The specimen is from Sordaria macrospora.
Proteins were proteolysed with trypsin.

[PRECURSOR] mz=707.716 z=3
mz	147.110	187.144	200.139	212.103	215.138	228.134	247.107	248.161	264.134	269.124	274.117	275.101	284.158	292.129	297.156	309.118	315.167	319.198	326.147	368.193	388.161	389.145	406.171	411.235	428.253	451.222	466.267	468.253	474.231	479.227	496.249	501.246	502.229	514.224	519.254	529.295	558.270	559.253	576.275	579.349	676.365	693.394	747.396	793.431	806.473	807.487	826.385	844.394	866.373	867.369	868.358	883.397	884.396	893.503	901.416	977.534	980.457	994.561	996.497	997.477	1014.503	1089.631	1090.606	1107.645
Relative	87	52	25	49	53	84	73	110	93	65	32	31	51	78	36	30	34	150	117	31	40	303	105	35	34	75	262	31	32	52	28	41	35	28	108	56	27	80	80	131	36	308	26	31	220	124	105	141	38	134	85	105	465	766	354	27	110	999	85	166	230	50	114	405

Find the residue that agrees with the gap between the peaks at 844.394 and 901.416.
A difference of 57.022 is observed; it matches glycine (G), residue mass 57.021.

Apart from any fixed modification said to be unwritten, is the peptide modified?
No reportable modification.

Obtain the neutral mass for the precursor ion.
From (m/z − 1.00728) × 3 we get 2120.126 Da.

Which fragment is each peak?
y1 147.110; int(LT-CO) 187.144; int(NL-CO) 200.139; int(PN) 212.103; int(LT) 215.138; int(NL) 228.134; y2 248.161; a2 264.134; int(GPN) 269.124; b2-H2O 274.117; b2-NH3 275.101; b2 292.129; int(SLN-H2O) 297.156; int(SLN) 315.167; y3 319.198; int(GPNG) 326.147; b3-H2O 388.161; b3-NH3 389.145; b3 406.171; int(SLNL) 428.253; y4 466.267; b4-H2O 501.246; b4-NH3 502.229; b4 519.254; b5-H2O 558.270; b5-NH3 559.253; b5 576.275; y5 579.349; y6-NH3 676.365; y6 693.394; y16-NH3^2 793.431; y7 806.473; b8-H2O 826.385; b8 844.394; b9-H2O 883.397; b9-NH3 884.396; y8 893.503; b9 901.416; y9-NH3 977.534; y9 994.561; b10-H2O 996.497; b10-NH3 997.477; b10 1014.503; y10-H2O 1089.631; y10-NH3 1090.606; y10 1107.645

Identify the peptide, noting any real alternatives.
QYNLGPNGGILTSLNLFATK
Conf.: 99%

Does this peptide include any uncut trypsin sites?
None were missed.

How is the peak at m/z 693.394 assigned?
m/z 693.394 is labelled y6, which refers to the last 6 residues (NLFATK), charge 1+.

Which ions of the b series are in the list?
b2, b3, b4, b5, b8, b9 and b10.